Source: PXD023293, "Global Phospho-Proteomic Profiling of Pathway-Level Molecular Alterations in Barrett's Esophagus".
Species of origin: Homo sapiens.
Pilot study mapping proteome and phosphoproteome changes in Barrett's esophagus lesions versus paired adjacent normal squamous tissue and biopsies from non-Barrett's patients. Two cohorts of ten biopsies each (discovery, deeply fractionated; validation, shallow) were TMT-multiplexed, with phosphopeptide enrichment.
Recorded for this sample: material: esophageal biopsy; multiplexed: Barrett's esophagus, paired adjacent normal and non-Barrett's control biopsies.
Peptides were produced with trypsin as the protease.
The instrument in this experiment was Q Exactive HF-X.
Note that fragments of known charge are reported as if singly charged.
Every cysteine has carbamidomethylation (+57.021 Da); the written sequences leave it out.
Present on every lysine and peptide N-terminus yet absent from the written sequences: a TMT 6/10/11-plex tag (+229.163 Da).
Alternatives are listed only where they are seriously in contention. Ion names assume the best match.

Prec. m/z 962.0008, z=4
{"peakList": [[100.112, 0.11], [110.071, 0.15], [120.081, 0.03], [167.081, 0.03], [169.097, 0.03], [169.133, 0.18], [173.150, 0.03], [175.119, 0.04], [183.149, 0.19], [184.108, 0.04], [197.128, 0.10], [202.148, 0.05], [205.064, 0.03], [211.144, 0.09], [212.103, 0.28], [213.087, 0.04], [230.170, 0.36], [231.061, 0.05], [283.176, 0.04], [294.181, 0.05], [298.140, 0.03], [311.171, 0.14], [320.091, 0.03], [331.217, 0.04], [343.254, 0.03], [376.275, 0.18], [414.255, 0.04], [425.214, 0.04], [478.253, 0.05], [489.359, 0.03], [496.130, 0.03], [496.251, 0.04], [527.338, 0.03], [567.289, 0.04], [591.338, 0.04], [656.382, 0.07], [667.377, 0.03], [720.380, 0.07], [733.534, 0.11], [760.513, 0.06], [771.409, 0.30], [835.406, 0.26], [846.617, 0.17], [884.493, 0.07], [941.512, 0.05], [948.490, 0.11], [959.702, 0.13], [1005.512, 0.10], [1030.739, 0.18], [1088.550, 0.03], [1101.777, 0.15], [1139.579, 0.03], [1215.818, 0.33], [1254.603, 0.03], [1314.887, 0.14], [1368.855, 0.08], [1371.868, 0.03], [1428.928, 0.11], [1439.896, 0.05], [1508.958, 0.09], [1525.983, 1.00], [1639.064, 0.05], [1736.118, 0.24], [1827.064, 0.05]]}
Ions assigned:
376.275 y1 +K
733.534 y2 +K
846.617 y3 +L
959.702 y4 +I
1030.739 y5 +A
1101.777 y6 +A
1215.818 y7 +N
1314.887 y8 +V
1428.928 y9 +N
1525.983 y10 +P
1639.064 y11 +L
1736.118 y12 +P
331.217 b1 +T
478.253 b2 +M(ox)
591.338 b3 +L
720.380 b4 +E
835.406 b5 +D
948.490 b6 +L
1005.512 b7 +G
1508.958 y10-NH3
414.255 b2-CH4SO
527.338 b3-CH4SO
656.382 b4-CH4SO
771.409 b5-CH4SO
884.493 b6-CH4SO
941.512 b7-CH4SO
1088.550 b8-CH4SO
169.133 internal PV-CO
183.149 internal PL-CO
184.108 internal PN-CO
197.128 internal PV
205.064 internal GM(ox)
211.144 internal PL
212.103 internal PN
213.087 internal DP
231.061 internal DD
294.181 internal PVP
311.171 internal PNV
320.091 internal GM(ox)D
425.214 internal PNVN
496.251 internal PNVNA
567.289 internal PNVNAA
230.170 intact tag
Proposed peptides: {"TM(ox)LEDLGM(ox)DDEGDDDPVPLPNVNAAILKK": 0.99}
Molecular formula: C157[13C]12H277N36[15N]3O57S2; Explained intensity: 86%; Cleavages seen: 19 of 28; Source protein: S-phase kinase-associated protein 1 (SKP1, P63208); Residues: 29-57